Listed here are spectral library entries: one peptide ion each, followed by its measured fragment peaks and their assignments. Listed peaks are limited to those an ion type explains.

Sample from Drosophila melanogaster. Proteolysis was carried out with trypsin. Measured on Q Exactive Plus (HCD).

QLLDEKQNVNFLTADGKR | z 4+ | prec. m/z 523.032
175.119 261 y1
180.621 76 y3^2
186.124 61 internal GK
187.144 50 internal LT-28
197.129 294 internal LT-18
201.124 88 internal LD-28
214.119 49 internal NV
214.155 202 a2
215.139 84 internal LT
224.139 70 b2-18
225.124 57 b2-17
229.118 74 internal LD
234.124 103 internal NF-28
238.135 51 y4^2
242.150 59 b2
262.119 61 internal NF
324.178 138 y6^2
360.235 403 y3
380.719 119 y7^2
452.251 147 b4-18
454.255 95 y8^2
475.263 250 y4
497.606 51 y13^3
511.275 170 y9^2
518.531 87 precursor-18^4
518.780 188 precursor-17^4
540.622 60 y14^3
546.300 416 y5
581.293 72 b5-18
582.805 84 b10-18^2
591.809 56 b10^2
616.658 73 y16^3
617.830 57 y11^2
647.348 999 y6
656.337 82 b11-18^2
760.432 262 y7
907.501 96 y8
952.472 113 b8-17
1021.545 74 y9
Estimated confidence: very high

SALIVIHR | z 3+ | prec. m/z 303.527
72.082 74 imm. V
86.097 999 imm. L/I
112.087 58 imm. R-17
131.082 437 a2
159.076 130 b2
175.119 295 y1
244.166 84 a3
312.178 85 y2
319.212 64 y5^2
425.262 204 y3
524.331 328 y4
637.418 44 y5
Estimated confidence: high

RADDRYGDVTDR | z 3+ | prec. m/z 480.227
112.087 145 imm. R-17
136.076 391 imm. Y
175.119 999 y1
237.123 126 y4-17^2
307.654 165 b5^2
343.172 649 b3
458.199 96 b4
466.697 85 b8-17^2
474.551 347 precursor-17^3
475.210 422 b8^2
490.261 271 y4
491.241 277 y8^2
548.755 963 y9^2
606.270 98 y10^2
624.268 177 b11-17^2
632.780 366 b11^2
633.282 424 b11^2+i
641.785 153 y11^2
662.310 137 y6
825.373 80 y7
932.383 79 b8-17
Estimated confidence: very high

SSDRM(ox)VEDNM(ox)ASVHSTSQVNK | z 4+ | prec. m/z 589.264
175.071 377 b2
244.128 432 y2-17
261.155 544 y2
288.115 252 b5-18^2
297.121 267 b5^2
411.177 332 b7^2
450.731 502 y8^2
543.777 566 y10^2
575.311 221 y5
579.299 946 y11^2
593.233 489 b5
652.816 529 y12^2
653.314 539 y12^2+i
676.362 257 y6
692.304 958 b6
727.323 708 y19^3
758.842 305 y14-17^2
763.392 615 y7
767.350 999 y14^2
821.345 226 b7
822.865 388 y15-18^2
831.868 269 y15^2
900.447 721 y8
936.366 362 b8
1086.547 269 y10
Estimated confidence: very high

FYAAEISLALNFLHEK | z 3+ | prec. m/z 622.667
129.102 92 y1-18
136.076 819 imm. Y
143.082 173 internal AA
147.113 33 y1
173.129 46 internal IS-28
201.087 103 internal AE
201.123 88 internal IS
207.113 45 y3^2
215.139 76 internal EI-28
235.108 53 internal YA
243.134 34 internal EI
254.150 40 internal SLA-18
258.145 60 y2-18
267.108 48 internal HE
272.124 286 internal AAE
272.160 35 internal SLA
276.156 59 y2
283.144 999 a2
311.139 268 b2
314.171 53 internal AEI
382.176 88 b3
385.207 59 y6-18^2
413.214 208 y3
435.187 47 internal YAAE
526.299 95 y4
586.328 74 y10^2
642.870 66 y11^2
673.368 84 y5
698.387 35 y12-18^2
707.390 37 y12^2
742.908 51 y13^2
770.386 31 y6-17
778.428 128 y14^2
787.410 233 y6
900.494 238 y7
971.531 369 y8
1084.614 162 y9
1171.646 385 y10
1284.733 77 y11
Estimated confidence: very high

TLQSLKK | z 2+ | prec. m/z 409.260
60.045 39 imm. S
74.061 109 a1
84.045 91 imm. Q-17
84.081 228 imm. K-17
86.097 338 imm. L/I
101.071 200 imm. Q
129.102 580 y1-18
130.086 114 y1-17
147.113 224 y1
187.144 999 a2
197.128 57 b2-18
215.139 221 b2
242.187 35 internal LK
275.208 69 y2
293.681 24 y5-17^2
302.195 19 y5^2
358.737 114 y6^2
430.230 46 b4
475.323 137 y4
585.373 62 y5-18
586.356 110 y5-17
603.383 308 y5
716.467 37 y6
Estimated confidence: very high